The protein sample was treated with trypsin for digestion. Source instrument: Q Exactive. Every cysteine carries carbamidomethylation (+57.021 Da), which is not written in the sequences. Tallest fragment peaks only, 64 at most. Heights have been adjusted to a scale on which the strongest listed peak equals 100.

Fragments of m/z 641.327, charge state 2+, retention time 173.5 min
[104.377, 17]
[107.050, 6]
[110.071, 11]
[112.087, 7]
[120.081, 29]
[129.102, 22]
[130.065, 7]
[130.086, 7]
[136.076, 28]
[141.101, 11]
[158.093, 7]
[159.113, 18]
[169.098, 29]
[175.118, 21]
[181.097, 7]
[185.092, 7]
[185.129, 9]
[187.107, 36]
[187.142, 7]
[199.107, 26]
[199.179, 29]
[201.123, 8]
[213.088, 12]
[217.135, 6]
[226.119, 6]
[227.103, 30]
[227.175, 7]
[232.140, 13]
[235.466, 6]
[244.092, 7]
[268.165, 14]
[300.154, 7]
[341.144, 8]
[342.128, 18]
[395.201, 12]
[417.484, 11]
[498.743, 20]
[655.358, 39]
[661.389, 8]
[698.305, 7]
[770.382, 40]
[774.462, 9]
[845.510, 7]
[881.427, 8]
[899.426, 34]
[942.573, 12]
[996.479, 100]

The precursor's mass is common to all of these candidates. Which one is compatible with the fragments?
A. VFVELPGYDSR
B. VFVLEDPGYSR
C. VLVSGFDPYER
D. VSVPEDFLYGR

The answer is D, VSVPEDFLYGR.

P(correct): 99%
Ion assignments: {"y8": 996.479, "y6": 770.382, "y5": 655.358, "b2": 187.107, "y7": 899.426, "PE internal": 227.103, "b2-H2O": 169.098, "imm F": 120.081, "imm Y": 136.076, "PE-CO internal": 199.107, "y1": 175.118, "y8++": 498.743, "a2": 159.113, "PED internal": 342.128, "b3-H2O": 268.165, "y2": 232.140, "y3": 395.201, "y1-NH3": 158.093, "imm R-NH3": 112.087}